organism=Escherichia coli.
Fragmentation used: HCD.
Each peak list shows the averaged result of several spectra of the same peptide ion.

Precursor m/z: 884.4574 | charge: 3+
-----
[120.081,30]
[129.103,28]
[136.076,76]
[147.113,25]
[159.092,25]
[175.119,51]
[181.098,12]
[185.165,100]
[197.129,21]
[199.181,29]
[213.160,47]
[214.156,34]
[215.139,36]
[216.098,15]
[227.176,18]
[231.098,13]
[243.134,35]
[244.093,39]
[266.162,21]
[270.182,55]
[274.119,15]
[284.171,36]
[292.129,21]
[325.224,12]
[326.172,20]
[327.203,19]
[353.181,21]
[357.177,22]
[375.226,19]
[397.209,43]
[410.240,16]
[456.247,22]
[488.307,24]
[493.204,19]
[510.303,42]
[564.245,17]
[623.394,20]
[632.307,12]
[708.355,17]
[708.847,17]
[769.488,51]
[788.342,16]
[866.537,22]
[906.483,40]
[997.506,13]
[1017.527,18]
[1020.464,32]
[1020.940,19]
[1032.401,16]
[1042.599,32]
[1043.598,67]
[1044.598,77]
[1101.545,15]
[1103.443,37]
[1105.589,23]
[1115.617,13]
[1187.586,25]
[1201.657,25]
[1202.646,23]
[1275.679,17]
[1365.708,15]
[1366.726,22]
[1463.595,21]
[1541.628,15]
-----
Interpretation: QLQESLSHNPELGLAQGSFAFIHK - 0.90
Chemical formula: C119H183N33O36; Order not fixed by the main ion series: Q1-E11, G13-L14, A15-Q16, G17-I22
Ion assignments:
906.483  y(8)
284.171  y(2)
214.156  a(2)
1020.464  b(9)-NH3
120.081  immonium F
129.103  y(1)-H2O
1201.657  y(11)-NH3
147.113  y(1)
1202.646  y(11)-NH3+i
1105.589  y(10)
266.162  y(2)-H2O
353.181  b(3)-NH3
1017.527  y(9)-NH3
1275.679  y(12)
708.355  b(13)-H2O(2+)
708.847  b(13)-NH3(2+)
632.307  b(11)(2+)